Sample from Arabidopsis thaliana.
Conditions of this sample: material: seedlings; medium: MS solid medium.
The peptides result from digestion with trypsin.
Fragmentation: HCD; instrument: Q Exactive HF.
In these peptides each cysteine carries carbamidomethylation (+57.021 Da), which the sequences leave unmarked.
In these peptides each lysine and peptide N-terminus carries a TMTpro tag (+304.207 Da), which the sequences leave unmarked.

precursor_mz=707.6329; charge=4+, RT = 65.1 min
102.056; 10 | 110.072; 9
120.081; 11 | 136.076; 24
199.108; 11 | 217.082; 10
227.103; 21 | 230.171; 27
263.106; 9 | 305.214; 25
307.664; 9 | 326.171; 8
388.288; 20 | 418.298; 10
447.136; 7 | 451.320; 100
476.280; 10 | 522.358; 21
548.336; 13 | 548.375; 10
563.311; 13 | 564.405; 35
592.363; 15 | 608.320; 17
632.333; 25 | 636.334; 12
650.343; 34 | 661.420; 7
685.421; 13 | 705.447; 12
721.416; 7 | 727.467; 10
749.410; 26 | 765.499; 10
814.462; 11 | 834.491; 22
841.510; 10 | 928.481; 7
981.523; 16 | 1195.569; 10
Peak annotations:
451.320: y1 +K
564.405: y2 +L
727.467: y3 +Y
841.510: y4 +N
476.280: b2 +GN
563.311: b3 +S
650.343: b4 +S
749.410: b5 +V
928.481: b12++
632.333: b4-H2O
721.416: a5
217.082: internal-SE
447.136: internal-SEDD
548.336: internal-KD
661.420: internal-DIK
102.056: imm. E
136.076: imm. Y
305.214: intact tag
Rank 1: GNSSVSEDDIKDMNYLK
Estimated confidence: 99%
PTMs: only the fixed ones
Chemical formula: C103[13C]21H202N24[15N]6O41S
Precursor mass error: +4.7 ppm
Cleavages seen: 9 of 16
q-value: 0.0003
Residues whose order the peaks leave open: G1-N2, S6-D12